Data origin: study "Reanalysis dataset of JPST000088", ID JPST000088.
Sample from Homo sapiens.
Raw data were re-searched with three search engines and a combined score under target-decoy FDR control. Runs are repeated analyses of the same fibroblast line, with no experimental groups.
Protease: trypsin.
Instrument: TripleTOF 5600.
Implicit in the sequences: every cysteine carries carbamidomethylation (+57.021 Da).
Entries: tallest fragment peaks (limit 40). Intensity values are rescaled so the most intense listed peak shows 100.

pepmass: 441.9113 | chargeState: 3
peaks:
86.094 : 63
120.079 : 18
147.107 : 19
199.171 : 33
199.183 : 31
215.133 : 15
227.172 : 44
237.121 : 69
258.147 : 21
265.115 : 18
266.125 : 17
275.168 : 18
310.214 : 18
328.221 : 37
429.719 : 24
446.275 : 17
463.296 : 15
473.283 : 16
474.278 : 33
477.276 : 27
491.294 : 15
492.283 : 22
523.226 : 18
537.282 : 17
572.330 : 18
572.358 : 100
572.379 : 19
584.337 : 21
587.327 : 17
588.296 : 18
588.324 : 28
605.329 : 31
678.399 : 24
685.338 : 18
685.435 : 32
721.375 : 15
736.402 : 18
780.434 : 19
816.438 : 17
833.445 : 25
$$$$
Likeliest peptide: LITYLDQTTQK (probable, 95%)
PTMs: none
Monoisotopic mass: 1322.7082 Da
Cleavages seen: 5 of 10
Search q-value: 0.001
Source protein: Cullin-4B (CUL4B, Q13620)
Residues: 428-438
Taxon: Homo sapiens
Neutral mass: 1322.712 Da
Residues the ladder does not order: L5-D6, Q7-T9, Q10-K11
Matched peaks: 275.168 [y2], 605.329 [y5], 833.445 [y7], 227.172 [b2], 328.221 [b3], 491.294 [b4], 258.147 [y2-NH3], 588.296 [y5-NH3], 310.214 [b3-H2O], 473.283 [b4-H2O], 199.183 [a2], 86.094 [imm L/I]